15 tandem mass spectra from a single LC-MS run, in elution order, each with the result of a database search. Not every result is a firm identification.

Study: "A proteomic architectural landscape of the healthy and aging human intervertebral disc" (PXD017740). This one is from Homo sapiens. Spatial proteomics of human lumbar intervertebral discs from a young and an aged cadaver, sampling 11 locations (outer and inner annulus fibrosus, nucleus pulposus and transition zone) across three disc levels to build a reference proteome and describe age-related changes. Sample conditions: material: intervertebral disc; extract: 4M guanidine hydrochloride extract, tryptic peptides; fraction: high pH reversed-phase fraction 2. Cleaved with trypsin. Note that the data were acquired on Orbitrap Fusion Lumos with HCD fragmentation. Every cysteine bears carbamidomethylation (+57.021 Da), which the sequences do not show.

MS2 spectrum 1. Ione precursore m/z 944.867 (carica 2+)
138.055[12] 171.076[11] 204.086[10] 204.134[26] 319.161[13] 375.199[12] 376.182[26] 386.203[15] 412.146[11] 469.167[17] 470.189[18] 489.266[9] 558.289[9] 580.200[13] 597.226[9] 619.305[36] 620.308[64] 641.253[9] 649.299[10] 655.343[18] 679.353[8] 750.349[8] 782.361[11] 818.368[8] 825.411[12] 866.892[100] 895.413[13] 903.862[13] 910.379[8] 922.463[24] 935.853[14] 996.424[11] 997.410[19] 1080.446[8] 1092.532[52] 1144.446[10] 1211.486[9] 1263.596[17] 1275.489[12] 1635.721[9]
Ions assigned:
y_2 +GK: 204.134
y_3 +N[+0.9840]: 319.161
y_4 +G: 376.182
y_5 +L: 489.266
y_6 +C: 649.299
y_7 +T: 750.349
y_8 +C: 910.379
y_9 +S: 997.410
y_10 +M[+15.9949]: 1144.446
y_11 +M: 1275.489
y_10-CH4SO: 1080.446
y_11-CH4SO: 1211.486
b_4-NH3: 412.146
b_5-NH3: 469.167
b_6-NH3: 597.226
prec-H2O^2: 935.853
Possible identities: {"QGENGQMM[+15.9949]SCTCLGN[+0.9840]GK": "fairly confident"}
Calculated monoisotopic mass: 1887.7220 Da
Intensity explained: 29%
Backbone bonds with an ion: 10 of 16
Protein match: Fibronectin (FN1, P02751)

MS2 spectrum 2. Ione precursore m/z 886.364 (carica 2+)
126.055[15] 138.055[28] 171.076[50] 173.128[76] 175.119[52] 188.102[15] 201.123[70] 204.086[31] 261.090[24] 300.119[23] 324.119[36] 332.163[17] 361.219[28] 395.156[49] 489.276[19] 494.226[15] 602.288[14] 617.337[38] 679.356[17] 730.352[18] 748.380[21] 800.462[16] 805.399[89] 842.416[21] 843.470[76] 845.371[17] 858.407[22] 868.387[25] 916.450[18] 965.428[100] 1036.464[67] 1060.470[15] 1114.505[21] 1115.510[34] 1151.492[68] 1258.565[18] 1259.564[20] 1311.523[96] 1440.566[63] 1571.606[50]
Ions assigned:
y_1 +R: 175.119
y_3 +SV: 361.219
y_4 +Q: 489.276
y_5 +Q: 617.337
y_6 +M: 748.380
y_7 +G: 805.399
y_8 +C: 965.428
y_9 +A: 1036.464
y_10 +D: 1151.492
y_11 +C: 1311.523
y_12 +E: 1440.566
y_13 +M: 1571.606
b_2 +TV: 201.123
b_3 +M: 332.163
a_2: 173.128
internal ME: 261.090
Possible identities: {"TVMECDACGMQQSVR": "confident"}
Calculated monoisotopic mass: 1770.7157 Da
Intensity explained: 59%
Backbone bonds with an ion: 12 of 14
Protein match: Cartilage oligomeric matrix protein (COMP, P49747)

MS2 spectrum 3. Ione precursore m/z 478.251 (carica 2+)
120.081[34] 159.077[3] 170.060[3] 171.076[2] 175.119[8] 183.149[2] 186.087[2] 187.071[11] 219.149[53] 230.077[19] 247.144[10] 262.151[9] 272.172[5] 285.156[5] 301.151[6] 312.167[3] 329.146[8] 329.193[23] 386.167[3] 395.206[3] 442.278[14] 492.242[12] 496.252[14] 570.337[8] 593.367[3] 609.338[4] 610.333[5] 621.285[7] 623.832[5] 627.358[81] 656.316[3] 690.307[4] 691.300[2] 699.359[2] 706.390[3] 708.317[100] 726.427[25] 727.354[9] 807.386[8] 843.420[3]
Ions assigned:
y_1 +R: 175.119
y_2 +P: 272.172
y_3 +G: 329.193
y_4 +I: 442.278
y_5 +Q: 570.337
y_6 +G: 627.358
y_7 +V: 726.427
b_2 +[+43.0058]-GE: 230.077
b_3 +V: 329.146
b_4 +G: 386.167
y_3-NH3: 312.167
y_6-NH3: 610.333
a_3: 301.151
internal VGQ: 285.156
Possible identities: {"[+43.0058]-GEVGQIGPR": "fairly confident"}
Calculated monoisotopic mass: 954.4883 Da
Intensity explained: 41%
Backbone bonds with an ion: 7 of 8
Protein match: Collagen alpha-1(XI) chain (COL11A1, P12107)

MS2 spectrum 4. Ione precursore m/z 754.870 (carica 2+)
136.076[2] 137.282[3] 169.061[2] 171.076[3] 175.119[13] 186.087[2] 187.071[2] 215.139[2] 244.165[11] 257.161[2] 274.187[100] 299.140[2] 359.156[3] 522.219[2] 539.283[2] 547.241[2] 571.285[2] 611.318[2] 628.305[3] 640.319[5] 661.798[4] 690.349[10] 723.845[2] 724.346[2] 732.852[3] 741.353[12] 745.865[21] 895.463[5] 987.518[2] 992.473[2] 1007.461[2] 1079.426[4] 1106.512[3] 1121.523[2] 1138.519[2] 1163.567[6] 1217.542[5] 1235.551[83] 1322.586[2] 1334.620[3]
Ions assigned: none made
Possible identities: none found

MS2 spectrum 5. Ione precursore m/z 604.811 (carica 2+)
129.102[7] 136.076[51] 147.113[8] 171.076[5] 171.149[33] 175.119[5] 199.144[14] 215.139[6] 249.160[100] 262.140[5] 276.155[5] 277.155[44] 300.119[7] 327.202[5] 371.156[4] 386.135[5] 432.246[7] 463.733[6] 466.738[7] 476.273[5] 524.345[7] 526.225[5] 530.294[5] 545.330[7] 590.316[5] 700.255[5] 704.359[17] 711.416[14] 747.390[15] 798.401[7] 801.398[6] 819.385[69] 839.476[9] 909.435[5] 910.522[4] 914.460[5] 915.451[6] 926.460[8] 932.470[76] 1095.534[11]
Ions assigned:
y_1 +K: 147.113
y_9: 1095.534
b_2 +IT: 215.139
b_8: 915.451
y_1-H2O: 129.102
y_2-NH3: 277.155
Possible identities: {"ITEIK[+43.0058]DGDFK": "doubtful"}

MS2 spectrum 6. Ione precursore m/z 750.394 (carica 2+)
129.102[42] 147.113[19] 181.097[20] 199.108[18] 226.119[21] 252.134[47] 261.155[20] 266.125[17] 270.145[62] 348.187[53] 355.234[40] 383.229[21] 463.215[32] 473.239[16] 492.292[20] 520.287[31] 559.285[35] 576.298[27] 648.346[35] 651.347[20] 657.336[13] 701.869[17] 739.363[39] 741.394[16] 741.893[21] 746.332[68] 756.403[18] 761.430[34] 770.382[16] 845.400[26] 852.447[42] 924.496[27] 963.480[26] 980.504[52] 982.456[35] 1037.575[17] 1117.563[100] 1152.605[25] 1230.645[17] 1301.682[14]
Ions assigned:
y_1 +K: 147.113
y_2 +N: 261.155
y_3 +S: 348.187
y_4 +D: 463.215
y_5 +L: 576.298
y_6 +Y: 739.363
y_7 +L: 852.447
y_8 +Q: 980.504
y_9 +H: 1117.563
y_9^2: 559.285
y_10 +I: 1230.645
y_11 +A: 1301.682
y_11^2: 651.347
y_12^2 +T: 701.869
b_2 +PT: 199.108
b_3 +A: 270.145
b_4 +I: 383.229
b_5 +H: 520.287
b_6 +Q: 648.346
b_7 +L: 761.430
b_8 +Y: 924.496
b_9 +L: 1037.575
b_10 +D: 1152.605
y_1-H2O: 129.102
y_8-NH3: 963.480
b_2-H2O: 181.097
b_3-H2O: 252.134
a_4: 355.234
a_5: 492.292
prec-H2O^2: 741.394
internal HQ: 266.125
prec-H2O^2 isotope: 741.893
Possible identities: {"PTAIHQLYLDSNK": "confident"}
Calculated monoisotopic mass: 1498.7780 Da
Intensity explained: 83%
Backbone bonds with an ion: 12 of 12
Protein match: Prolargin (PRELP, P51888)

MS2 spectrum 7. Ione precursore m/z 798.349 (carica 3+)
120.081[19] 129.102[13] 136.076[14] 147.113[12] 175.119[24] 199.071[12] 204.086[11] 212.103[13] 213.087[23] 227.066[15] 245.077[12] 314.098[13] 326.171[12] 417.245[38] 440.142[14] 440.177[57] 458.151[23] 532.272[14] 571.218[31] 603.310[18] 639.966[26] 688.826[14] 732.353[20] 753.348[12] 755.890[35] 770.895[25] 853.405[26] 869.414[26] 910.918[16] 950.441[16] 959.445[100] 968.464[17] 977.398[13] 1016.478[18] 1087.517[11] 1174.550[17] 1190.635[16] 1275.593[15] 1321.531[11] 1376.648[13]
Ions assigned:
y_1 +R: 175.119
y_3 +LE: 417.245
y_4 +N[+0.9840]: 532.272
y_5 +A: 603.310
y_6 +E: 732.353
y_7 +H: 869.414
y_8 +F: 1016.478
y_9 +A: 1087.517
y_10 +S: 1174.550
y_11 +T: 1275.593
y_12 +T: 1376.648
y_12^2: 688.826
y_13^2 +E: 753.348
y_15^2 +LS: 853.405
y_16^2 +D: 910.918
y_17^2 +P: 959.445
b_2 +ED: 245.077
y_17-H2O^2: 950.441
b_2-H2O: 227.066
b_3-H2O: 314.098
b_5-H2O: 458.151
internal PD: 213.087
internal PDL: 326.171
imm(F): 120.081
Possible identities: {"EDSGSPDLSETTSAFHEAN[+0.9840]LER": "confident"}
Calculated monoisotopic mass: 2392.0303 Da
Intensity explained: 62%
Backbone bonds with an ion: 16 of 21
Protein match: Aggrecan core protein (ACAN, P16112)

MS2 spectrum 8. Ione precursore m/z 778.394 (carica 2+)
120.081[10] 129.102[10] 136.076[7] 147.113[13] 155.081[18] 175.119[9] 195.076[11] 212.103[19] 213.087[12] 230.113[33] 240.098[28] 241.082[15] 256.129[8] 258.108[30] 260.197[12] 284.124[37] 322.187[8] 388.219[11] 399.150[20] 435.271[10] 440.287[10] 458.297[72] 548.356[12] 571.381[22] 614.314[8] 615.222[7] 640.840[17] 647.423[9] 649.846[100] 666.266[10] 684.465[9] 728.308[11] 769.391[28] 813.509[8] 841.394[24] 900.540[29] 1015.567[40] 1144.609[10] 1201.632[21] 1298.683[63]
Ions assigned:
y_1 +K: 147.113
y_2 +L: 260.197
y_4 +PT: 458.297
y_5 +L: 571.381
y_6 +I: 684.465
y_7 +E: 813.509
y_8 +S: 900.540
y_9 +N[+0.9840]: 1015.567
y_10 +E: 1144.609
y_11 +G: 1201.632
y_12 +P: 1298.683
y_12^2: 649.846
b_2 +QE: 258.108
y_1-H2O: 129.102
y_4-H2O: 440.287
y_12-H2O^2: 640.840
b_2-H2O: 240.098
b_2-NH3: 241.082
a_2: 230.113
prec-H2O^2: 769.391
internal PG: 155.081
internal EPG: 284.124
internal PGEN[+0.9840]: 399.150
internal PGEN[+0.9840]SE: 615.222
Possible identities: {"QEPGEN[+0.9840]SEILPTLK": "confident"}
Calculated monoisotopic mass: 1554.7777 Da
Intensity explained: 78%
Backbone bonds with an ion: 11 of 13
Protein match: Glutathione peroxidase 3 (GPX3, P22352)

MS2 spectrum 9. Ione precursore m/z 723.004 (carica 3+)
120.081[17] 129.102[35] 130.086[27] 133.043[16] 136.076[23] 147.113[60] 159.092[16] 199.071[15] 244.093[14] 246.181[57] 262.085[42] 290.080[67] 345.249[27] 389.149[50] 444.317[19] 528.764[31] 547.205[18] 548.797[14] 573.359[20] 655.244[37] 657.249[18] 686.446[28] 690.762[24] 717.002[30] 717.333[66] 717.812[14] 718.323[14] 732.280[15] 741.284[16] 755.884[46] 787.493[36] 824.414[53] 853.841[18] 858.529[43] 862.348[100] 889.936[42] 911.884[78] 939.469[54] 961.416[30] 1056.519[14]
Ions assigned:
y_1 +K: 147.113
y_2 +V: 246.181
y_3 +V: 345.249
y_4 +V: 444.317
y_5 +E: 573.359
y_6 +L: 686.446
y_7 +T: 787.493
y_8 +A: 858.529
y_14^2: 755.884
y_15^2 +H: 824.414
y_16^2 +M: 889.936
y_17^2 +V: 939.469
b_2 +CE: 290.080
b_3 +V: 389.149
b_5 +MH: 657.249
b_9^2: 547.205
b_11^2 +SE: 655.244
b_12^2 +A: 690.762
b_13^2 +T: 741.284
b_15^2 +LE: 862.348
b_16^2 +V: 911.884
b_17^2 +V: 961.416
y_1-H2O: 129.102
y_1-NH3: 130.086
b_13-H2O^2: 732.280
a_1: 133.043
a_2: 262.085
prec-H2O^3: 717.002
prec-NH3^3: 717.333
Possible identities: {"CEVMHGIEDSEATLEVVVK, carrying a sodium ion in place of a proton (+21.982 Da) at an undetermined site": "fairly confident"}
Protein match: Aggrecan core protein (ACAN, P16112)

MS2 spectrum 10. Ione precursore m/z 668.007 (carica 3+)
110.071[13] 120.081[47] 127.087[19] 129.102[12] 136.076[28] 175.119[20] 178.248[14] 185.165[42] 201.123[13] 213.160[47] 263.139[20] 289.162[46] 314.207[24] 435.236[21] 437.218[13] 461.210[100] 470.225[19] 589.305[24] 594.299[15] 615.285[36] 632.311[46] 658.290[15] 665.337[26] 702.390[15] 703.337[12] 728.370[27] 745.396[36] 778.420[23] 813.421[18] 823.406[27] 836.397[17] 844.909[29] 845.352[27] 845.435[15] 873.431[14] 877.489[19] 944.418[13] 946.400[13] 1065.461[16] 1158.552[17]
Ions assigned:
y_1 +R: 175.119
y_2 +N: 289.162
y_4 +GD: 461.210
y_5 +K[+43.0058]: 632.311
y_6 +L: 745.396
y_15^2: 844.909
b_2 +VL: 213.160
b_3 +T: 314.207
b_8: 813.421
b_11 +VMD: 1158.552
y_5-NH3: 615.285
y_6-NH3: 728.370
y_12-H2O^2: 665.337
y_15-NH3^2: 836.397
a_2: 185.165
internal TV: 201.123
Possible identities: {"VLTPPM[+15.9949]GTVMDVLK[+43.0058]GDNR": "doubtful", "VLTPPMGTVM[+15.9949]DVLK[+43.0058]GDNR": "doubtful", "VLTP[+15.9949]PMGTVMDVLK[+43.0058]GDNR": "doubtful", "VLTPP[+15.9949]MGTVMDVLK[+43.0058]GDNR": "doubtful"}
Protein match: Transforming growth factor-beta-induced protein ig-h3 (TGFBI, Q15582)

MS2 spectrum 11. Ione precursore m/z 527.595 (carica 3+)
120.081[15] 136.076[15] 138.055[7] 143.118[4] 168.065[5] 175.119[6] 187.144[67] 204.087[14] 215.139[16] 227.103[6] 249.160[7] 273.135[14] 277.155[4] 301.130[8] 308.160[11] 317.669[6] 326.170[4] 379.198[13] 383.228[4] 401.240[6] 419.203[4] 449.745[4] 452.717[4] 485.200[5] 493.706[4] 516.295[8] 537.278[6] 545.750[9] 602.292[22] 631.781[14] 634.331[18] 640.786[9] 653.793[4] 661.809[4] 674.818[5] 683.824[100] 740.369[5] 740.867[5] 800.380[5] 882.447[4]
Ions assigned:
y_1 +R: 175.119
y_4 +TNF: 537.278
y_5 +P: 634.331
y_5^2: 317.669
y_7 +TF: 882.447
y_9^2 +AD[+21.9819]: 545.750
y_10^2 +L: 602.292
y_11^2 +Y: 683.824
y_12^2 +L: 740.369
b_2 +TL: 215.139
b_7: 800.380
y_3-NH3: 419.203
y_11-H2O^2: 674.818
a_2: 187.144
internal LY-CO: 249.160
internal LY: 277.155
internal YLAD[+21.9819]: 485.200
imm(F): 120.081
imm(Y): 136.076
y_12^2 isotope: 740.867
Possible identities: {"TLYLADTFPTNFR + a sodium ion in place of a proton (+21.982 Da) (site open)": "fairly confident"}
Protein match: Plasma serine protease inhibitor (SERPINA5, P05154)

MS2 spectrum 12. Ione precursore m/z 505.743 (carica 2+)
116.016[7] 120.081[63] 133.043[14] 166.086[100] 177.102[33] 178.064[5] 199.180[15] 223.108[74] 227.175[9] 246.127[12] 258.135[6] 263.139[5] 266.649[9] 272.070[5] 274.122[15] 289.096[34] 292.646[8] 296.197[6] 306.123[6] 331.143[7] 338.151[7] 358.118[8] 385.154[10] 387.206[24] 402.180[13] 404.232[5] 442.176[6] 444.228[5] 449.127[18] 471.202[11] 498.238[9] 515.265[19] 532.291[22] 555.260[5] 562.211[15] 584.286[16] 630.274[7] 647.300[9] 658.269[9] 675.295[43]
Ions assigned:
y_1 +F: 166.086
y_2 +G: 223.108
b_2 +LL: 227.175
b_3 +C: 387.206
b_4 +Q: 515.265
b_5 +C: 675.295
b_4-NH3: 498.238
b_5-NH3: 658.269
a_2: 199.180
a_5: 647.300
internal LC-CO: 246.127
internal LC: 274.122
internal CQ: 289.096
internal CLG: 331.143
internal LCQ: 402.180
internal CQC: 449.127
internal LCQC: 562.211
imm(F): 120.081
imm(C(cam)): 133.043
Possible identities: {"LLCQCLGF": "confident"}
Calculated monoisotopic mass: 1009.4725 Da
Intensity explained: 72%
Backbone bonds with an ion: 6 of 7
Protein match: Fibronectin (FN1, P02751)

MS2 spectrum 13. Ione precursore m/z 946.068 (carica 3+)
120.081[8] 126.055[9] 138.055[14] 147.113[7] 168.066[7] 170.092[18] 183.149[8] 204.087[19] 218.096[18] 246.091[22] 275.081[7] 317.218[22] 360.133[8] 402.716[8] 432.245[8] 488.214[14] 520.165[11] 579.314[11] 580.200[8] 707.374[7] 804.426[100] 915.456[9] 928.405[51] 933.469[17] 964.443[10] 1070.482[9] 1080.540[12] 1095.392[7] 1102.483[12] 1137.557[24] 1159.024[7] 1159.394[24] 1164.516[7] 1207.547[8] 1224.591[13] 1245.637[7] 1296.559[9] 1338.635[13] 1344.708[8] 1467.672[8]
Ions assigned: none made
Possible identities: not identified

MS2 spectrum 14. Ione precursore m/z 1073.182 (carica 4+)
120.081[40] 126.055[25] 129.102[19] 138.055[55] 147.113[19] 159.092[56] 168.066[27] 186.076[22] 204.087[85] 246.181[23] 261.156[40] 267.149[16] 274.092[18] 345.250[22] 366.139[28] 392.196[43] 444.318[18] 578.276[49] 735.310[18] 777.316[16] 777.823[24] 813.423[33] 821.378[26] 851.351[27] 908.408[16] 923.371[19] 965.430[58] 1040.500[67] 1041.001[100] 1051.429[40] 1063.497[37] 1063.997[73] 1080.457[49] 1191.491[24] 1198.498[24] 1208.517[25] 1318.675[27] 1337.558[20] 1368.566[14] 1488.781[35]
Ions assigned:
y_1 +K: 147.113
y_2 +N: 261.156
y_3 +M: 392.196
y_4 +W: 578.276
y_6 +GW: 821.378
y_7 +S: 908.408
y_8 +G: 965.430
y_9 +D: 1080.457
y_10 +Q: 1208.517
y_11 +E: 1337.558
b_6: 735.310
b_8 +GM: 923.371
b_9 +Q: 1051.429
b_10 +F: 1198.498
y_1-H2O: 129.102
y_10-NH3: 1191.491
b_12-H2O: 1368.566
b_13-H2O^2: 777.823
a_2: 267.149
imm(F): 120.081
imm(W): 159.092
Possible identities: {"FFTSHN[+0.9840]GMQFSTWDNDNDKFEGNCAEQDGSGWWMNK picked at isotope +1": "leaning"}

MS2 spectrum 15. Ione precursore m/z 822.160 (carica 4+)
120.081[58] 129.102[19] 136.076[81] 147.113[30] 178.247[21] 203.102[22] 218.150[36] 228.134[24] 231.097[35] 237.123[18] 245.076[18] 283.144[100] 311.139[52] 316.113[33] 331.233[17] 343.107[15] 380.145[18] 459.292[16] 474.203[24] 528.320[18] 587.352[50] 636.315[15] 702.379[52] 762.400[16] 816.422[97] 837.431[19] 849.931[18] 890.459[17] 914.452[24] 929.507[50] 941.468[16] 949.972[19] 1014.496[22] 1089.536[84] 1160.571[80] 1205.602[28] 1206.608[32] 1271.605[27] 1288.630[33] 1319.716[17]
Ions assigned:
y_1 +K: 147.113
y_2 +A: 218.150
y_3 +I: 331.233
y_4 +Q: 459.292
y_6 +GA: 587.352
y_7 +D: 702.379
y_8 +N: 816.422
y_9 +L: 929.507
y_10 +C: 1089.536
y_11 +A: 1160.571
y_12 +Q: 1288.630
b_2 +FY: 311.139
b_3 +Y: 474.203
b_6 +LIH: 837.431
b_10: 1319.716
b_13^2 +TYD: 849.931
b_14^2 +E: 914.452
b_15^2 +A: 949.972
y_1-H2O: 129.102
y_12-NH3: 1271.605
a_2: 283.144
internal VQ: 228.134
internal DE: 245.076
internal DEA: 316.113
internal TYD: 380.145
imm(F): 120.081
imm(Y): 136.076
Possible identities: {"FYYLIHPTK[+43.0058]LTYDEAVQACLNDGAQIAK": "leaning"}